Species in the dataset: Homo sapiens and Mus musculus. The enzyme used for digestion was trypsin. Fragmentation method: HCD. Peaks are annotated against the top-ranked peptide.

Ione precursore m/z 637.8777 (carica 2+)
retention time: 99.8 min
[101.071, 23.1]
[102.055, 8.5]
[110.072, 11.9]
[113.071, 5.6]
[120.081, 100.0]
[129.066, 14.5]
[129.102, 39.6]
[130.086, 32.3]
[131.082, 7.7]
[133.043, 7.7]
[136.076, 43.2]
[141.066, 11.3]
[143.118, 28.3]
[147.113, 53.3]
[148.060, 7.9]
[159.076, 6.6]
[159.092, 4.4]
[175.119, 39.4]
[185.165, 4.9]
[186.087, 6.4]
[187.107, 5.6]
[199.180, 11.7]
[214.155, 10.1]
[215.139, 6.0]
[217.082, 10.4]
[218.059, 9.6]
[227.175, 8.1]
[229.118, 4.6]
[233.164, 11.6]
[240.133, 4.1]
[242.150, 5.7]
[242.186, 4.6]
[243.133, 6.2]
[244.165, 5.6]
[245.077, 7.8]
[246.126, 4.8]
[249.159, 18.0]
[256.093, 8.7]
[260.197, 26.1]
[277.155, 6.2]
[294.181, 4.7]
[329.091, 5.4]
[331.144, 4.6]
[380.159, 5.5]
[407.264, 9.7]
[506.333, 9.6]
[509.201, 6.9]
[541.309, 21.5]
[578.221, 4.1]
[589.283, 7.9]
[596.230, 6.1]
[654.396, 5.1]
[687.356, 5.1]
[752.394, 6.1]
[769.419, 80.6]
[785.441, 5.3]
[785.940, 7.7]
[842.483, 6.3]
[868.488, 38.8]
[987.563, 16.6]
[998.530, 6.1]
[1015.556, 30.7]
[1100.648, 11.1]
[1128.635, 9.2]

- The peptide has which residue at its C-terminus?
  Lysine (K).

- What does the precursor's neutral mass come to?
  It is 1273.741 Da, since (m/z − 1.00728) × 2 gives that value.

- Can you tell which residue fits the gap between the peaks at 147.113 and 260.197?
  A gap of 113.084 fits leucine or isoleucine (L/I), residue mass 113.084.

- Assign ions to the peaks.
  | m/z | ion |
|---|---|
| 120.081 | imm. F |
| 129.102 | y1-H2O |
| 130.086 | y1-NH3 |
| 147.113 | y1 |
| 229.118 | internal ID |
| 242.186 | y2-H2O |
| 260.197 | y2 |
| 407.264 | y3 |
| 506.333 | y4 |
| 541.309 | b5 |
| 654.396 | b6 |
| 752.394 | b7-NH3 |
| 769.419 | b7 |
| 868.488 | b8 |
| 987.563 | a9 |
| 998.530 | b9-NH3 |
| 1015.556 | b9 |
| 1100.648 | a10 |
| 1128.635 | b10 |

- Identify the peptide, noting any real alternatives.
  RGVIDLDVFLK [near certain]

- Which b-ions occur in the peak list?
  b5, b6, b7, b8, b9 and b10.

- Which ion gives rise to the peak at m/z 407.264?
  Identity of m/z 407.264: y3 - the last 3 residues (FLK), charge 1+.

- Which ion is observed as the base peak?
  Assignment for m/z 120.081: imm. F, i.e. the immonium ion of phenylalanine.

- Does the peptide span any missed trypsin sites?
  1 skipped, after R1.